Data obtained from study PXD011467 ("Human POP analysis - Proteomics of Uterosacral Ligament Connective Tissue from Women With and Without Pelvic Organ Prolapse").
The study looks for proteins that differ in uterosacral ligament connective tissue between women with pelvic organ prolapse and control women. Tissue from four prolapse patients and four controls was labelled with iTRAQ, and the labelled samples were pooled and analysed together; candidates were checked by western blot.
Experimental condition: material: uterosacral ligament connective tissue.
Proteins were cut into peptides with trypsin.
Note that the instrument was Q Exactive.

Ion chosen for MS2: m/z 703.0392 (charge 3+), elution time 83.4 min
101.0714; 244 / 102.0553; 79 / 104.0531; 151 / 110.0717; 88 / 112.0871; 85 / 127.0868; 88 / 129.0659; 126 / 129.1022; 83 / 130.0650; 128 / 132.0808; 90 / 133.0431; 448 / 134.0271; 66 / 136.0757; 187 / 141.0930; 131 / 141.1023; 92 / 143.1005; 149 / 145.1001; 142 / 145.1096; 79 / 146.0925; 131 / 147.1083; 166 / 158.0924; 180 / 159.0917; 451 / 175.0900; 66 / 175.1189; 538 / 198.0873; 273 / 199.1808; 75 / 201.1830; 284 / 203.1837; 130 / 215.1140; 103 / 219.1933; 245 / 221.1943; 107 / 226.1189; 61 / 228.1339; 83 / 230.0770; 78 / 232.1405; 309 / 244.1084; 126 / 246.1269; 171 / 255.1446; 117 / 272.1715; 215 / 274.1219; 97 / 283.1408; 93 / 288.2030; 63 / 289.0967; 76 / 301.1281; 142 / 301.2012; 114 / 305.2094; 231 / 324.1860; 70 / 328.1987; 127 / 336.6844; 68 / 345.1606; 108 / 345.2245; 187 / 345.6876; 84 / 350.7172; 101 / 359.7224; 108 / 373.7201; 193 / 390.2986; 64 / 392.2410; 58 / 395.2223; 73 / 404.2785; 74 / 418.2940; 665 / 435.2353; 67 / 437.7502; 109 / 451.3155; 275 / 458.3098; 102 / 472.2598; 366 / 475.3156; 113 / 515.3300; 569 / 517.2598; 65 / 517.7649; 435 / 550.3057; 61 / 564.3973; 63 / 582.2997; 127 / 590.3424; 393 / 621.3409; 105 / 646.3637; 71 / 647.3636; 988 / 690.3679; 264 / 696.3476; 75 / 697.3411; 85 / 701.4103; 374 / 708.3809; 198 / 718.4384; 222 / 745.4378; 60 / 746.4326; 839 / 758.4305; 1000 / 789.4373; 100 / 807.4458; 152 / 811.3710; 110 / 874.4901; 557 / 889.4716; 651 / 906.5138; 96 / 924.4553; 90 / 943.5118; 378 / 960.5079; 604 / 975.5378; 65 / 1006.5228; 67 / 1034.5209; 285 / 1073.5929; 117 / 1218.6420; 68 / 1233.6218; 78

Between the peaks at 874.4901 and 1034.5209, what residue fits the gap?
The spacing comes out at 160.0308. That corresponds to cysteine (C) with carbamidomethylation, residue mass 160.0306.

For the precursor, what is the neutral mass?
2106.096 Da, i.e. (m/z − 1.00728) × 3.

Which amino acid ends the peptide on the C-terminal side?
Arginine (R)

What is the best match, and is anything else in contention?
[iTRAQ8plex]-LGN[Deamidated]GVQC[Carbamidomethyl]LAMGWGLLGR (99%)

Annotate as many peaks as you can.
- y7, 758.4305
- b4, 647.3636
- b5, 746.4326
- b1, 418.2940
- y8, 889.4716
- y9, 960.5079
- y5, 515.3300
- b6, 874.4901
- y1, 175.1189
- imm. W, 159.0917
- imm. C(cam), 133.0431
- b3, 590.3424
- y6, 701.4103
- y2, 232.1405
- b7, 1034.5209
- imm. Q, 101.0714
- a5, 718.4384
- y3, 345.2245
- y1-NH3, 158.0924
- internal C[Carbamidomethyl]L-CO, 246.1269
- imm. M, 104.0531
- internal GWG, 301.1281
- y3-NH3, 328.1987
- internal GW, 244.1084
- y10, 1073.5929
- b2, 475.3156
- internal C[Carbamidomethyl]LA, 345.1606
- y2-NH3, 215.1140
- y4, 458.3098
- internal C[Carbamidomethyl]L, 274.1219
- imm. R-NH3, 112.0871
- internal VQ, 228.1339
- y11, 1233.6218
- internal GN[Deamidated]G, 230.0770
- internal QC[Carbamidomethyl], 289.0967
- b9, 1218.6420
- a7, 1006.5228
- a1, 390.2986

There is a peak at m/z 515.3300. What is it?
The signal at m/z 515.3300 is annotated y5: the last 5 residues (GLLGR), charge 1+.

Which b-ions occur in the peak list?
b1, b2, b3, b4, b5, b6, b7 and b9.

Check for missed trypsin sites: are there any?
None present.

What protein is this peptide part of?
Neutrophil elastase (ELANE, P08246), residues 145 to 161.